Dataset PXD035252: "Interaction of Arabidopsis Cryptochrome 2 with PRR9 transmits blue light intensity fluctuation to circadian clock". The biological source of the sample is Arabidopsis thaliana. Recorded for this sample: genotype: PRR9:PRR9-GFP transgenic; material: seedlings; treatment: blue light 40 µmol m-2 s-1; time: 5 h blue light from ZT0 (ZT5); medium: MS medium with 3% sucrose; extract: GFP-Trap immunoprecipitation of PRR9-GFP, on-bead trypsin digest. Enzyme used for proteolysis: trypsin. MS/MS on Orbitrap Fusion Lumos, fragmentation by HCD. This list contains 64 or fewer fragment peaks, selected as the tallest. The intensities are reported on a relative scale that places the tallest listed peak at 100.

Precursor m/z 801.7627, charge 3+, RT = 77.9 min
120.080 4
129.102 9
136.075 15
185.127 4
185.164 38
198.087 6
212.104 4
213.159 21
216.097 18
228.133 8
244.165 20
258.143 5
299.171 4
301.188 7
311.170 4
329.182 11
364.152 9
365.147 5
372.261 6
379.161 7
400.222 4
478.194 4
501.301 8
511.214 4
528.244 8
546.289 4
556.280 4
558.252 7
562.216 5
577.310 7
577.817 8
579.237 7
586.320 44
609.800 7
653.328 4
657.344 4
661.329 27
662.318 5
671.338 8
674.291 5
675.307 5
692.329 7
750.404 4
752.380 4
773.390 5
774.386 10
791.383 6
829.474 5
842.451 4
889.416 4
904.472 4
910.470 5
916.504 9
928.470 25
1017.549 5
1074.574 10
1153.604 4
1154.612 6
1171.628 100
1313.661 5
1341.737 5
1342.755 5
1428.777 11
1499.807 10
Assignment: VLTNYEAIASGLPGTSSQIEKPK [near certain, 99%]
Modified residues: none; Chemical formula: C106H175N27O36; Theoretical neutral mass: 2402.2693 Da; Mass error: -1.3 ppm; Bonds covered: 14 of 22; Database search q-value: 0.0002
Fragment annotation:
120.080 4 ?
129.102 9 y1-H2O
136.075 15 immonium Y
185.127 4 internal AI
185.164 38 a2
198.087 6 internal TN-H2O
212.104 4 ?
213.159 21 b2
216.097 18 internal TN
228.133 8 ?
244.165 20 y2
258.143 5 internal EK
299.171 4 ?
301.188 7 ?
311.170 4 internal LTN-H2O
329.182 11 internal LTN
364.152 9 internal YEA
365.147 5 ?
372.261 6 y3
379.161 7 internal TNY
400.222 4 ?
478.194 4 internal NYEA
501.301 8 y4
511.214 4 ?
528.244 8 ?
546.289 4 ?
556.280 4 ?
558.252 7 internal PGTSSQ
562.216 5 ?
577.310 7 y11-H2O++
577.817 8 y11-H2O++ isotope
579.237 7 ?
586.320 44 y11++
609.800 7 ?
653.328 4 ?
657.344 4 ?
661.329 27 ?
662.318 5 ?
671.338 8 ?
674.291 5 ?
675.307 5 ?
692.329 7 ?
750.404 4 y15++
752.380 4 ?
773.390 5 b7-H2O
774.386 10 ?
791.383 6 b7
829.474 5 y7
842.451 4 y17++
889.416 4 ?
904.472 4 b8
910.470 5 ?
916.504 9 y8
928.470 25 ?
1017.549 5 y9
1074.574 10 y10
1153.604 4 y11-H2O
1154.612 6 y11-NH3
1171.628 100 y11
1313.661 5 ?
1341.737 5 y13
1342.755 5 ?
1428.777 11 y14
1499.807 10 y15